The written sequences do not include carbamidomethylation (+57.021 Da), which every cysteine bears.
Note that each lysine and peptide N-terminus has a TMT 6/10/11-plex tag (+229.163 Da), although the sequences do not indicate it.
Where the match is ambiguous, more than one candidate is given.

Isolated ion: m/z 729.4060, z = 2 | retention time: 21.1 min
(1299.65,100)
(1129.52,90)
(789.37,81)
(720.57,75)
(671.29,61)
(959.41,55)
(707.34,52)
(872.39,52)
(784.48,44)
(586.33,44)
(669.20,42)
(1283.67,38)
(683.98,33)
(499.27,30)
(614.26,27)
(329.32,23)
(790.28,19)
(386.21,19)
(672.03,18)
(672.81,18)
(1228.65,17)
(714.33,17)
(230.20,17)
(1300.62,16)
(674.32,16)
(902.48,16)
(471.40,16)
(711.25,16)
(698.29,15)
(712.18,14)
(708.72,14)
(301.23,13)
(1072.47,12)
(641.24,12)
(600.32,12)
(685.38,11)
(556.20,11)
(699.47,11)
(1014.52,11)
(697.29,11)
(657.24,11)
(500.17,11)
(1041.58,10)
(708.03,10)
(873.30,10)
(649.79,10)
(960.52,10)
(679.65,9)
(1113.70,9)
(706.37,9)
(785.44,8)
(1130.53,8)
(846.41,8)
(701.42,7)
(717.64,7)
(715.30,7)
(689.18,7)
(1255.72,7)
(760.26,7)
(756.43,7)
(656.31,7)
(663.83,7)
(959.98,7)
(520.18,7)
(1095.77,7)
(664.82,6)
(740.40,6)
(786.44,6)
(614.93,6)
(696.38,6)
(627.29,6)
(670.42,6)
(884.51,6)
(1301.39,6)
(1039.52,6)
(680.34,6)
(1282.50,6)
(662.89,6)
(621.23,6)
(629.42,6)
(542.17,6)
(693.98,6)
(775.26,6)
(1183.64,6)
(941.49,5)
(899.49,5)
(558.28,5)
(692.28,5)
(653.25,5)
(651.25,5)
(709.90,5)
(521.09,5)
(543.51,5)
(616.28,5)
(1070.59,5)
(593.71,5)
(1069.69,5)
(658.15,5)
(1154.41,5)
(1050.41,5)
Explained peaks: 674.32 -> y5 | 775.26 -> y6 | 872.39 -> y7 | 959.41 -> y8 | 1072.47 -> y9 | 1129.52 -> y10 | 329.32 -> b1 | 386.21 -> b2 | 499.27 -> b3 | 586.33 -> b4 | 784.48 -> b6 | 1041.58 -> b8 | 1283.67 -> b10 | 656.31 -> y5-H2O | 657.24 -> y5-NH3 | 941.49 -> y8-H2O | 301.23 -> a1 | 558.28 -> a4 | 756.43 -> a6 | 471.40 -> a3 or y8-H2O(2+) | 720.57 -> p-H2O(2+) | 500.17 -> b3 13C | 658.15 -> y5-NH3 13C | 785.44 -> b6 13C | 873.30 -> y7 13C | 1130.53 -> y10 13C
Leading candidate: VGLSPTPCLER
Chance of being right: 0.99
PTMs: only the fixed ones
Molecular formula: C60[13C]4H109N16[15N]O19S
Precursor error: +4.4 ppm
Matched intensity: 39%
Bonds covered: 8 of 10
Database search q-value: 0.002
Organism: Escherichia coli
Neutral mass: 1456.797 Da
Stretches of unproven order: P7-C8, L9-E10

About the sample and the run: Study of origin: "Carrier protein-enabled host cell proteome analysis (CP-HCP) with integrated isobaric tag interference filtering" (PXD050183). The sample was prepared from Escherichia coli. DH5-alpha E. coli grown in LB, lysed, trypsin-digested, TMT-labelled and multiplexed with varying carrier proteome and BSA; analysed on Orbitrap Fusion by data-dependent MS2 or SPS-MS3 with real-time search. Conditions of this sample: strain: DH5-alpha; material: cell lysate digest; medium: LB broth. For digestion, trypsin was used. Mass spectrometer Orbitrap Fusion, fragmentation CID. Low-resolution MS/MS; allow 0.5 m/z on fragment masses.